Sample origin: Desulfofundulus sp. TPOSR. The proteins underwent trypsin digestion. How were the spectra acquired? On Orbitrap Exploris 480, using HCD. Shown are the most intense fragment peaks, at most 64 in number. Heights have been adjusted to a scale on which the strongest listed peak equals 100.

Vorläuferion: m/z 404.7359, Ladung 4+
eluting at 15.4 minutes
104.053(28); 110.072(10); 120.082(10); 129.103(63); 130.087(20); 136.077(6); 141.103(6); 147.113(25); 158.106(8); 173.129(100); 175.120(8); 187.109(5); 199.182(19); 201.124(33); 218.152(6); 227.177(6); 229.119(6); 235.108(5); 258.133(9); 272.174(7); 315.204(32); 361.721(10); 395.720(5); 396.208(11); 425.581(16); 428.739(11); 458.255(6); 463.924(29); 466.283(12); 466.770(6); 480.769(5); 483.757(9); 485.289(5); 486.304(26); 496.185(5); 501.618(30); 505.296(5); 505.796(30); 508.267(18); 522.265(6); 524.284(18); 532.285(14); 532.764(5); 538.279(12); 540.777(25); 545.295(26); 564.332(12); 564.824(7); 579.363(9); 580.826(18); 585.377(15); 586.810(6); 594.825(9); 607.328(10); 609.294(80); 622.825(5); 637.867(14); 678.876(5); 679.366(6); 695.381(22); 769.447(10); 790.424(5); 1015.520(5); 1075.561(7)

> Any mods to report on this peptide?
No reportable modification.

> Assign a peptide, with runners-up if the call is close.
1. IIDFKRDKDGIPAK 99%

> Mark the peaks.
147.113 → y1
218.152 → y2
315.204 → y3
158.106 → y3^2
564.332 → y10^2
637.867 → y11^2
425.581 → y11^3
695.381 → y12^2
463.924 → y12^3
501.618 → y13^3
227.177 → b2
594.825 → b10^2
129.103 → y1-18
130.087 → y1-17
201.124 → y2-17
199.182 → a2
120.082 → immonium F

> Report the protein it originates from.
Large ribosomal subunit protein uL2 (rplB, A0A1M6G831, Desulfofundulus thermosubterraneus), residues 64 to 77.